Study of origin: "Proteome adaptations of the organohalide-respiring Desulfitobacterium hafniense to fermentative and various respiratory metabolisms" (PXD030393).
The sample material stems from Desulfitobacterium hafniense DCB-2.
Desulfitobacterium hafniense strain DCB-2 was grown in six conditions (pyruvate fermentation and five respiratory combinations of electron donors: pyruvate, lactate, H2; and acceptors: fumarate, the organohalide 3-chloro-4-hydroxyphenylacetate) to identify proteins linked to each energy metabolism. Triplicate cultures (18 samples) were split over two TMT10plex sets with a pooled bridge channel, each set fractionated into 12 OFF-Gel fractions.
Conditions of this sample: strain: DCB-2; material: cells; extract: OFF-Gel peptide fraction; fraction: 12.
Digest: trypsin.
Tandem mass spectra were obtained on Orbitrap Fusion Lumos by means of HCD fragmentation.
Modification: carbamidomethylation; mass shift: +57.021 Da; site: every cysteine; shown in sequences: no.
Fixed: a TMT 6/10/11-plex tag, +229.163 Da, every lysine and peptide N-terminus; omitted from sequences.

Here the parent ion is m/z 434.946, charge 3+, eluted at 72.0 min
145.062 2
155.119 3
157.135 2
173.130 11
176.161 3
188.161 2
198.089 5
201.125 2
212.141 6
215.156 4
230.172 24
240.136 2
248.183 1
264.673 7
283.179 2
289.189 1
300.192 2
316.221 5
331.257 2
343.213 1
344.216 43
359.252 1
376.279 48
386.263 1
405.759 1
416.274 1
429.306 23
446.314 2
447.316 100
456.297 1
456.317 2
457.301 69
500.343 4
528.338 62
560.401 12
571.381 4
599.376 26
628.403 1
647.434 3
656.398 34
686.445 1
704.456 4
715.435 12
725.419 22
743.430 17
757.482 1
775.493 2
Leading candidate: NIAAGSLAK, probability 99%
PTMs: only the fixed ones | Molecular formula: C52[13C]8H105N13[15N]2O16 | Monoisotopic mass: 1301.8073 Da | Backbone bonds with an ion: 8 of 8 | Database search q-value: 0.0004 | Source protein: Phosphoribosylaminoimidazole-succinocarboxamide synthase (purC, B8FP01) | Residues: 95-103 | Organism: Desulfitobacterium hafniense | Observed mass: 1301.816 Da | Residues the ladder does not order: none
Peak labels: 376.279 [y1], 447.316 [y2], 560.401 [y3], 647.434 [y4], 704.456 [y5], 775.493 [y6], 344.216 [b1], 457.301 [b2], 528.338 [b3], 599.376 [b4], 656.398 [b5], 743.430 [b6], 359.252 [y1-17], 686.445 [y5-18], 757.482 [y6-18], 725.419 [b6-18], 316.221 [a1], 429.306 [a2], 500.343 [a3], 571.381 [a4], 628.403 [a5], 715.435 [a6], 145.062 [internal GS], 173.130 [internal SL-28], 201.125 [internal SL], 230.172 [intact tag]